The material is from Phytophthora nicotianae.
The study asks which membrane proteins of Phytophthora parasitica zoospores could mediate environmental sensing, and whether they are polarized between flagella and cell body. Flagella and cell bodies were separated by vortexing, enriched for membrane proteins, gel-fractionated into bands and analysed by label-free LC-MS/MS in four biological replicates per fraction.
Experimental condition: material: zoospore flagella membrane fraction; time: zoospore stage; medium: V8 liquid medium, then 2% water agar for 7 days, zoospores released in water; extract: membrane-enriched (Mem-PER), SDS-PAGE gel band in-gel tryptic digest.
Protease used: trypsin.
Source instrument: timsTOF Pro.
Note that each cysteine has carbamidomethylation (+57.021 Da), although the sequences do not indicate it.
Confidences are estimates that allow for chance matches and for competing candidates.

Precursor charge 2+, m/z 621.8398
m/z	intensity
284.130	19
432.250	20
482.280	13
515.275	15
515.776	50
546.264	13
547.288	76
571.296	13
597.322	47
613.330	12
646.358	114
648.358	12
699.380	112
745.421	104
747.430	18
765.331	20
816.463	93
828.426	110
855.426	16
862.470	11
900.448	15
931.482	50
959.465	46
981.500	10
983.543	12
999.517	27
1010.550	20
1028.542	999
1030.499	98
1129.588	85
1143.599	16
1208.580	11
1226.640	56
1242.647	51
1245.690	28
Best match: ITPDAVVDVGTR (99%)
Modified residues: none
Chemical formula: C53H91N15O19
Mass error: +2.8 ppm
Intensity explained: 66%
Bond coverage: 8 of 11
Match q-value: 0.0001
Protein's organism: Phytophthora nicotianae
Neutral mass: 1241.665 Da
Residues the ladder does not order: V9-R12
Fragment annotation:
432.250 y4
547.288 y5
597.322 b6
613.330 parent-NH3(2+)
646.358 y6
745.421 y7
816.463 y8
931.482 y9
1028.542 y10
1129.588 y11